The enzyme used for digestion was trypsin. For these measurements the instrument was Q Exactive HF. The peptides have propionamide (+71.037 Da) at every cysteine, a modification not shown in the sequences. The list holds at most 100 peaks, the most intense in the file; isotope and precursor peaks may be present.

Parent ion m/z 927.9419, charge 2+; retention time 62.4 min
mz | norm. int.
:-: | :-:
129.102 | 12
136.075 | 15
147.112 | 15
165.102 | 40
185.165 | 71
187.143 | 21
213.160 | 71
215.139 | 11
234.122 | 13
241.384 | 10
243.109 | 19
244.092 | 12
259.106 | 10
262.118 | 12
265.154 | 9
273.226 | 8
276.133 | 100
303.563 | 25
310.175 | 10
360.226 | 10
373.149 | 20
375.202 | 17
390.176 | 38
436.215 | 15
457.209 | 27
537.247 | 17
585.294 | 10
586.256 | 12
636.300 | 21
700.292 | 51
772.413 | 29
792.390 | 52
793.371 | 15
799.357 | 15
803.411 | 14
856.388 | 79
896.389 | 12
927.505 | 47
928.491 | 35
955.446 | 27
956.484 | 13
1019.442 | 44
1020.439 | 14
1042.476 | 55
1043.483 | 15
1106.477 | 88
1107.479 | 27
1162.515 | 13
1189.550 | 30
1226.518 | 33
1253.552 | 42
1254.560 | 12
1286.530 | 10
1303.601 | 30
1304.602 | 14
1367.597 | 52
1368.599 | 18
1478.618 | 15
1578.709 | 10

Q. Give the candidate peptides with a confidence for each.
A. LVFQNFSYGVNEM[Oxidation]YK
Estimated probability: 0.99

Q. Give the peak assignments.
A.
mz,ion
129.10,y1-H2O
136.08,immonium Y
147.11,y1
185.17,a2
213.16,b2
234.12,NF-CO internal
243.11,QN internal
244.09,NE internal
262.12,NF internal
276.13,FQ internal
310.18,y2
360.23,b3
375.20,VFQ internal
390.18,FQN internal
457.21,y3
537.25,FQNF internal
585.29,b5-NH3
586.26,y4
636.30,y5-CH4SO
700.29,y5
792.39,y7-CH4SO
799.36,y6
856.39,y7
955.45,y8-CH4SO
1019.44,y8
1020.44,y8 M+1
1042.48,y9-CH4SO
1043.48,y9-CH4SO M+1
1106.48,y9
1107.48,y9 M+1
1189.55,y10-CH4SO
1253.55,y10
1254.56,y10 M+1
1367.60,y11
1368.60,y11 M+1
1478.62,y12-NH3
1578.71,y13-CH4SO

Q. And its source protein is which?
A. L-2-hydroxyglutarate dehydrogenase, mitochondrial (L2HGDH, A7MBI3), residues 360 to 374.

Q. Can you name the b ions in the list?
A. b2 and b3.

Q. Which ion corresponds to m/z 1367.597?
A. The identity of the m/z 1367.597 peak is y11: the last 11 residues (NFSYGVNEMYK), charge 1+.